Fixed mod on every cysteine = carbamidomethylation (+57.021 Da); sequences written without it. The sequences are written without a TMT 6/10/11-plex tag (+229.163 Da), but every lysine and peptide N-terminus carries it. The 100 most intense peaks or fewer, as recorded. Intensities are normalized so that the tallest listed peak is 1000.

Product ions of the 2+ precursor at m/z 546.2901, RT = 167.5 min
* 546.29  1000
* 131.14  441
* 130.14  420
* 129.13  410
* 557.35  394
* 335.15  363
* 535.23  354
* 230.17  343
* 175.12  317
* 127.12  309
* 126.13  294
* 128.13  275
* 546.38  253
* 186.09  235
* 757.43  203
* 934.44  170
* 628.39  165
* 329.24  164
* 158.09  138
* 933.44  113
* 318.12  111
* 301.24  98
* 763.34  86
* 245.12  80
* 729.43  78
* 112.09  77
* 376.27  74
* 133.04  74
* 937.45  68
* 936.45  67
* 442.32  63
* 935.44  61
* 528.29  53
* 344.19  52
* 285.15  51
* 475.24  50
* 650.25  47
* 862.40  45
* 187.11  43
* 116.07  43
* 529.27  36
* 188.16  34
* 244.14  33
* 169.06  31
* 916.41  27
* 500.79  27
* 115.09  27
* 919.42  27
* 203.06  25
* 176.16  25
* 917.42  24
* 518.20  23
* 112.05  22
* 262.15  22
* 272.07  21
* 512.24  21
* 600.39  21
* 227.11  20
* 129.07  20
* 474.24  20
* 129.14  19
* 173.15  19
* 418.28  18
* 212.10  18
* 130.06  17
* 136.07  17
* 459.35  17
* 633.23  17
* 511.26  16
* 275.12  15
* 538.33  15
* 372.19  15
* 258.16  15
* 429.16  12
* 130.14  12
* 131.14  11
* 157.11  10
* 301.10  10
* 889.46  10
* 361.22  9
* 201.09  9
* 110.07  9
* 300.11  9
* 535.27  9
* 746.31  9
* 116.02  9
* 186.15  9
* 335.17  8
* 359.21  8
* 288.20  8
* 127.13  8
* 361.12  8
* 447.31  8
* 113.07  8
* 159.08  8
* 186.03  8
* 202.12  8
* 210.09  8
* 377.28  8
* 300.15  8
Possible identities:
#1 VLDAECR - very strong
Elemental formula: C42[13C]4H79N12[15N]O15S
Calculated mass: 1090.5644 Da
Precursor mass error: +1.2 ppm
Share of listed intensity explained: 62%
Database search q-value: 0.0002
Species: Chlamydomonas reinhardtii
Measured neutral mass: 1090.566 Da
Explained peaks: 112.09 imm R-NH3, 126.13 tag reporter, 127.12 tag reporter, 127.13 tag reporter, 128.13 tag reporter, 129.13 tag reporter, 129.14 tag reporter, 130.14 tag reporter, 130.14 tag reporter, 131.14 tag reporter, 131.14 tag reporter, 133.04 imm C(cam), 157.11 y1-H2O, 158.09 y1-NH3, 175.12 y1, 201.09 int AE, 230.17 cleaved tag, 300.15 int LDA, 301.24 a1, 318.12 y2-NH3, 329.24 b1, 335.15 y2, 361.12 int AEC, 442.32 b2, 518.20 y4-NH3, 535.23 y4, 557.35 b3, 600.39 a4, 628.39 b4, 633.23 y5-NH3, 650.25 y5, 729.43 a5, 746.31 y6-NH3, 757.43 b5, 763.34 y6

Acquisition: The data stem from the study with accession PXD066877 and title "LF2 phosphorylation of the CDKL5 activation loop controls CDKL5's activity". The analysed material came from Chlamydomonas reinhardtii. Recorded for this sample: method: TMT 6-plex, Q Exactive Plus. Protein cleavage by trypsin. Fragmentation = HCD.